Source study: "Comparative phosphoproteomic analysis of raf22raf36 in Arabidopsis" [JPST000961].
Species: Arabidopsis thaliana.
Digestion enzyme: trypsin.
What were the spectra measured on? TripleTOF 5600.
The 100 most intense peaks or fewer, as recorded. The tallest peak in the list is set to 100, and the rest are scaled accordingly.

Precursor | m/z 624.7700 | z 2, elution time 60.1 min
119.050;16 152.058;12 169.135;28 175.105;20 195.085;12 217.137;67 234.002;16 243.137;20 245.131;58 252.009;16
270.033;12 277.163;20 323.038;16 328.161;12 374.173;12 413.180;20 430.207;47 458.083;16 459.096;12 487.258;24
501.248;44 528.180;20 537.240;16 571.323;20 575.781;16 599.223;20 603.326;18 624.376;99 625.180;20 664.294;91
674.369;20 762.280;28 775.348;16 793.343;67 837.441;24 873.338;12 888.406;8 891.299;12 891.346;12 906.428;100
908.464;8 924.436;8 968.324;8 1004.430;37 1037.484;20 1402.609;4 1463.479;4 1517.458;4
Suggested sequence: LMLEYAGS(+79.97)ER (near certain, 99%)
Chemical formula: C50H82N13O20PS | Monoisotopic mass: 1247.5257 Da | Error: -0.2 ppm | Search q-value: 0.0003 | Stretches of unproven order: L1-M2, L3-E4, G7-R10
Labelled peaks:
y4 528.180
y5 +A 599.223
y6 +Y 762.280
b2 +LM 245.131
b4 +LE 487.258
y4-H3PO4 430.207
y5-H3PO4 501.248
y6-H3PO4 664.294
y7-H3PO4 793.343
y8-H3PO4 906.428
y9-H3PO4 1037.484
a2 217.137
precursor-H3PO4(2+) 575.781
int. LE 243.137
int. MLE 374.173
int. MLEY 537.240